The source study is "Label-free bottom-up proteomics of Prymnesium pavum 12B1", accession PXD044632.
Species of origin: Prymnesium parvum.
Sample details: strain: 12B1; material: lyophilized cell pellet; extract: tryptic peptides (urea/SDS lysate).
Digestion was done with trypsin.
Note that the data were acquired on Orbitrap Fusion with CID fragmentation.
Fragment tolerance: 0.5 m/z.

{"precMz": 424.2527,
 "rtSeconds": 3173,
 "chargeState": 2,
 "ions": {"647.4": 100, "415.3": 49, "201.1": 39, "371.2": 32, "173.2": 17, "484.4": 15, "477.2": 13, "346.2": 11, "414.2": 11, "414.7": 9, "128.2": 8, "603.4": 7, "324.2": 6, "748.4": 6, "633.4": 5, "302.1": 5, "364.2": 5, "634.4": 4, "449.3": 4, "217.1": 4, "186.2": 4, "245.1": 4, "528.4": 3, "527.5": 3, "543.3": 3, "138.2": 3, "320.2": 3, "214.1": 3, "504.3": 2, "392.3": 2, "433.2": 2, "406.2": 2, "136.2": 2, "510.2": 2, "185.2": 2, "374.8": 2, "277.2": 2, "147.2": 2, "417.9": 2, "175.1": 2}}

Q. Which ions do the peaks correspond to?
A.
175.1	y1 +R
371.2	y3 +PV
484.4	y4 +L
647.4	y5 +Y
324.2	y5++
748.4	y6 +T
201.1	b2 +VT
364.2	b3 +Y
477.2	b4 +L
346.2	b3-H2O
173.2	a2
449.3	a4
415.3	p-H2O++
136.2	Y immonium

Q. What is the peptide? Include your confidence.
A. VTYLPVR
ID confidence: near certain